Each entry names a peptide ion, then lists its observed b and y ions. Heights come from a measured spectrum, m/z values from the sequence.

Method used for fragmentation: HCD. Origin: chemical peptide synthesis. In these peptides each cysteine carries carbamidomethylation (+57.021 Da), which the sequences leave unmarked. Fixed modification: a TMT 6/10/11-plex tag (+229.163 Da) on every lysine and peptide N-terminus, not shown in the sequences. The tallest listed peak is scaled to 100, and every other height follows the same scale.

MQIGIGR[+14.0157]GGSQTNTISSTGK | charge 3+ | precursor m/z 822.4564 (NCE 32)
[
* 361.211 -> 14 [b1]
* 376.276 -> 6 [y1]
* 433.297 -> 15 [y2]
* 489.269 -> 15 [b2]
* 500.302 -> 5 [b7^2+]
* 534.345 -> 13 [y3]
* 602.353 -> 10 [b3]
* 621.377 -> 15 [y4]
* 659.375 -> 6 [b4]
* 664.869 -> 4 [b11^2+]
* 708.409 -> 51 [y5]
* 715.393 -> 4 [b12^2+]
* 772.414 -> 15 [b13^2+]
* 818.944 -> 2 [y14^2+]
* 821.493 -> 14 [y6]
* 822.938 -> 100 [b14^2+]
* 829.480 -> 3 [b6]
* 847.455 -> 6 [y15^2+]
* 879.480 -> 20 [b15^2+]
* 922.541 -> 8 [y7]
* 922.996 -> 8 [b16^2+]
* 932.508 -> 14 [y17^2+]
* 966.512 -> 5 [b17^2+]
* 989.050 -> 10 [y18^2+]
* 1017.036 -> 4 [b18^2+]
* 1036.584 -> 4 [y8]
* 1045.547 -> 4 [b19^2+]
* 1053.079 -> 14 [y19^2+]
* 1137.631 -> 5 [y9]
* 1466.765 -> 3 [y13]
]

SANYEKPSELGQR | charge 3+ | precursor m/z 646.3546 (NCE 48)
[
* 175.119 -> 100 [y1]
* 303.178 -> 9 [y2]
* 317.202 -> 68 [b1]
* 360.199 -> 18 [y3]
* 388.239 -> 45 [b2]
* 473.283 -> 57 [y4]
* 502.282 -> 80 [b3]
* 572.338 -> 4 [y8^2+]
* 576.327 -> 19 [b6^2+]
* 602.326 -> 6 [y5]
* 624.853 -> 2 [b7^2+]
* 636.859 -> 1 [y9^2+]
* 665.346 -> 25 [b4]
* 668.369 -> 5 [b8^2+]
* 689.358 -> 9 [y6]
* 718.391 -> 1 [y10^2+]
* 732.890 -> 6 [b9^2+]
* 775.412 -> 2 [y11^2+]
* 786.410 -> 38 [y7]
* 794.388 -> 33 [b5]
* 1143.668 -> 1 [y8]
]

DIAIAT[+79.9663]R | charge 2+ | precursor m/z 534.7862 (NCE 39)
[
* 175.119 -> 38 [y1]
* 345.197 -> 57 [b1]
* 458.281 -> 35 [b2]
* 529.318 -> 100 [b3]
* 642.402 -> 58 [b4]
* 713.440 -> 21 [b5]
]

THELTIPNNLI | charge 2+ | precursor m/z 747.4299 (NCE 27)
[
* 245.186 -> 3 [y2]
* 359.229 -> 2 [y3]
* 406.229 -> 6 [b5^2+]
* 462.771 -> 5 [b6^2+]
* 468.277 -> 2 [b2]
* 511.298 -> 2 [b7^2+]
* 568.319 -> 10 [b8^2+]
* 570.325 -> 71 [y5]
* 597.319 -> 4 [b3]
* 625.341 -> 58 [b9^2+]
* 681.883 -> 67 [b10^2+]
* 683.409 -> 4 [y6]
* 710.403 -> 8 [b4]
* 811.451 -> 22 [b5]
* 897.540 -> 2 [y8]
* 924.535 -> 100 [b6]
* 1135.631 -> 3 [b8]
* 1249.674 -> 2 [b9]
]

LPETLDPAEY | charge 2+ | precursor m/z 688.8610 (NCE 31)
[
* 182.081 -> 5 [y1]
* 311.124 -> 2 [y2]
* 343.254 -> 13 [b1]
* 479.214 -> 11 [y4]
* 569.350 -> 7 [b3]
* 594.241 -> 1 [y5]
* 670.397 -> 15 [b4]
* 783.481 -> 14 [b5]
* 898.508 -> 100 [b6]
* 995.561 -> 2 [b7]
* 1066.598 -> 14 [b8]
* 1195.641 -> 5 [b9]
]

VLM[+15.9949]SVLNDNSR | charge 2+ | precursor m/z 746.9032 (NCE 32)
[
* 175.119 -> 30 [y1]
* 262.151 -> 5 [y2]
* 329.239 -> 80 [b1]
* 376.194 -> 100 [y3]
* 442.323 -> 40 [b2]
* 491.221 -> 5 [y4]
* 589.358 -> 10 [b3]
* 605.264 -> 10 [y5]
* 676.390 -> 10 [b4]
* 718.348 -> 15 [y6]
* 775.459 -> 15 [b5]
* 817.416 -> 15 [y7]
* 888.543 -> 10 [b6]
* 904.448 -> 30 [y8]
* 1051.484 -> 5 [y9]
* 1117.612 -> 15 [b8]
* 1164.568 -> 15 [y10]
]

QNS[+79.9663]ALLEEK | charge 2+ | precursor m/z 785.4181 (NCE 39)
[
* 358.229 -> 100 [b1]
* 376.276 -> 90 [y1]
* 472.272 -> 54 [b2]
* 505.318 -> 60 [y2]
* 634.361 -> 52 [y3]
* 747.445 -> 44 [y4]
* 823.391 -> 5 [b5]
* 860.529 -> 23 [y5]
* 931.566 -> 25 [y6]
]

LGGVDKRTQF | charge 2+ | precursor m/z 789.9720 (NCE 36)
[
* 343.254 -> 34 [b1]
* 400.276 -> 9 [b2]
* 454.779 -> 87 [y5^2+]
* 457.297 -> 7 [b3]
* 512.293 -> 3 [y6^2+]
* 514.829 -> 2 [b6^2+]
* 551.294 -> 6 [y4]
* 556.366 -> 9 [b4]
* 590.338 -> 2 [y8^2+]
* 592.879 -> 14 [b7^2+]
* 618.849 -> 7 [y9^2+]
* 643.403 -> 4 [b8^2+]
* 671.393 -> 100 [b5]
* 707.433 -> 23 [b9^2+]
* 908.552 -> 93 [y5]
* 1023.578 -> 5 [y6]
* 1028.651 -> 2 [b6]
* 1122.647 -> 2 [y7]
* 1179.668 -> 4 [y8]
* 1236.690 -> 23 [y9]
]

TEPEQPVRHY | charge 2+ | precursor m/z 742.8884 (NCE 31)
[
* 319.140 -> 22 [y2]
* 331.218 -> 22 [b1]
* 460.260 -> 67 [b2]
* 583.822 -> 78 [b8^2+]
* 652.351 -> 56 [b9^2+]
* 671.362 -> 22 [y5]
* 686.356 -> 33 [b4]
* 799.421 -> 33 [y6]
* 814.414 -> 44 [b5]
* 1010.536 -> 11 [b7]
* 1025.516 -> 100 [y8]
* 1154.559 -> 22 [y9]
]

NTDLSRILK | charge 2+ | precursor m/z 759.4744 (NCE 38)
[
* 344.213 -> 26 [b1]
* 376.276 -> 100 [y1]
* 445.261 -> 9 [b2]
* 458.756 -> 8 [b6^2+]
* 479.834 -> 61 [y6^2+]
* 489.360 -> 25 [y2]
* 537.348 -> 15 [y7^2+]
* 560.288 -> 75 [b3]
* 571.840 -> 9 [b8^2+]
* 602.444 -> 23 [y3]
* 673.372 -> 20 [b4]
* 916.505 -> 7 [b6]
* 958.661 -> 39 [y6]
* 1029.589 -> 10 [b7]
* 1142.673 -> 9 [b8]
* 1174.736 -> 8 [y8]
]

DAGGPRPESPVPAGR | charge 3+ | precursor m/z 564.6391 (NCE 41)
[
* 175.119 -> 61 [y1]
* 200.619 -> 5 [y4^2+]
* 232.140 -> 8 [y2]
* 303.178 -> 7 [y3]
* 345.197 -> 30 [b1]
* 392.219 -> 38 [b6^2+]
* 400.230 -> 67 [y4]
* 416.234 -> 15 [b2]
* 440.746 -> 4 [b7^2+]
* 455.243 -> 6 [y9^2+]
* 473.256 -> 36 [b3]
* 499.299 -> 9 [y5]
* 505.267 -> 40 [b8^2+]
* 530.277 -> 100 [b4]
* 548.783 -> 62 [b9^2+]
* 581.820 -> 7 [y11^2+]
* 596.352 -> 55 [y6]
* 597.309 -> 22 [b10^2+]
* 610.331 -> 5 [y12^2+]
* 627.330 -> 8 [b5]
* 638.841 -> 11 [y13^2+]
* 646.843 -> 49 [b11^2+]
* 674.360 -> 93 [y14^2+]
* 683.383 -> 60 [y7]
* 695.370 -> 3 [b12^2+]
* 730.888 -> 8 [b13^2+]
* 759.399 -> 14 [b14^2+]
* 812.426 -> 15 [y8]
* 909.479 -> 89 [y9]
* 1292.680 -> 4 [b11]
]

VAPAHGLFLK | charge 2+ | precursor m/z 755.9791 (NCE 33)
[
* 329.239 -> 66 [b1]
* 376.276 -> 53 [y1]
* 381.727 -> 8 [b6^2+]
* 400.276 -> 95 [b2]
* 472.300 -> 11 [y6^2+]
* 489.360 -> 20 [y2]
* 556.345 -> 27 [y8^2+]
* 568.366 -> 21 [b4]
* 591.863 -> 32 [y9^2+]
* 636.428 -> 34 [y3]
* 705.424 -> 25 [b5]
* 749.512 -> 7 [y4]
* 762.446 -> 8 [b6]
* 806.534 -> 62 [y5]
* 875.530 -> 10 [b7]
* 943.593 -> 31 [y6]
* 1022.598 -> 17 [b8]
* 1111.682 -> 100 [y8]
* 1182.720 -> 44 [y9]
]